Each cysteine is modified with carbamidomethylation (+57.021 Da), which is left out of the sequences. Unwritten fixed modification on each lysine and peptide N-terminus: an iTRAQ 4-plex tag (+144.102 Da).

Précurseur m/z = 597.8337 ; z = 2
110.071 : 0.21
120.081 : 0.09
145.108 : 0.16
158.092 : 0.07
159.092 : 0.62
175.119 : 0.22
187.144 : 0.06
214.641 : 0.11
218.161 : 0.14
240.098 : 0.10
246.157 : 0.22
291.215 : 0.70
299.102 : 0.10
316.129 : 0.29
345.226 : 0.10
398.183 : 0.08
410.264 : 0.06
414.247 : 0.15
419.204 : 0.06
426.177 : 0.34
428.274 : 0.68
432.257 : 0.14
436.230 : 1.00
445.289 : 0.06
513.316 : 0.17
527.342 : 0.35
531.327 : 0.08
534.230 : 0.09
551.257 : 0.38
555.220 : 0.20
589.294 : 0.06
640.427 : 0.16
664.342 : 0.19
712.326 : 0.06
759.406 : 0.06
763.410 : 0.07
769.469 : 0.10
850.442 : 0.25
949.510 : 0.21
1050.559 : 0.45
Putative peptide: TVINYDVAR
Confidence: 85%
Lower-ranked matches: TVSLSQM(ox)LR (5%)
PTMs: only the fixed ones
Calculated mass: 1193.6526 Da
Mass error: +0.2 ppm
Source protein: ATP-dependent RNA helicase DDX42 (Ddx42, Q810A7)
Position in protein: 569-577
Measured neutral mass: 1193.653 Da
Order taken from the database: I3-D6
Fragment ions (first sequence): 175.119 -> y1, 246.157 -> b1, 345.226 -> b2, 850.442 -> b6, 949.510 -> b7, 158.092 -> y1-NH3, 218.161 -> a1, 145.108 -> intact tag

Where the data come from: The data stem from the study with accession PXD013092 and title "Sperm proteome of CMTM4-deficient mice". Derived from Mus musculus. Sample details: material: sperm; itraq mix: Cmtm4 knockout and wild type. Digested with trypsin. Instrument = Q Exactive.